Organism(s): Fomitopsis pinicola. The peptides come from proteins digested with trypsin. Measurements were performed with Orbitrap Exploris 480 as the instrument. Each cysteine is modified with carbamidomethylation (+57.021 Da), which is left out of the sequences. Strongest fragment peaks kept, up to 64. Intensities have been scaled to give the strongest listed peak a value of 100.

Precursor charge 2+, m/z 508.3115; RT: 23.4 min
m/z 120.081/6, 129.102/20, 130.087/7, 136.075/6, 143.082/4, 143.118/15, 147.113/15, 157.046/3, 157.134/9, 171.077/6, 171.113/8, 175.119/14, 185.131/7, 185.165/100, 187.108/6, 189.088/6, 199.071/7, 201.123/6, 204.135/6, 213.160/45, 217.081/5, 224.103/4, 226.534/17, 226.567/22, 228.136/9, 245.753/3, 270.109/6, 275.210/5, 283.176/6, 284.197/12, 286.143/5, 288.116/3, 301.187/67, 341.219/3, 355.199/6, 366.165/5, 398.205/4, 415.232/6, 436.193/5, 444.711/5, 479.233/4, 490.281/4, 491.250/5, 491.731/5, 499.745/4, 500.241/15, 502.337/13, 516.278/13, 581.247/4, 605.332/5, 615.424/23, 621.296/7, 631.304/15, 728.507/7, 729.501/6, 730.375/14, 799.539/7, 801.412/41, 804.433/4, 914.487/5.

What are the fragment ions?
147.11: y1, 275.21: y2, 502.34: y4, 615.42: y5, 728.51: y6, 799.54: y7, 217.08: b2, 288.12: b3, 129.10: y1-H2O, 130.09: y1-NH3, 199.07: b2-H2O, 270.11: b3-H2O, 189.09: a2

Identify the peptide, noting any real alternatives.
ESAIINLKK
Estimated confidence: 0.99
Close rivals: -
Probably mixed in: VIAVDTNPGK, 2+, precursor 507.28. Ions: 204.14: y2, 213.16: b2, 284.20: b3, 301.19: y3, 415.23: y4, 516.28: y5, 631.30: y6, 730.38: y7, 801.41: y8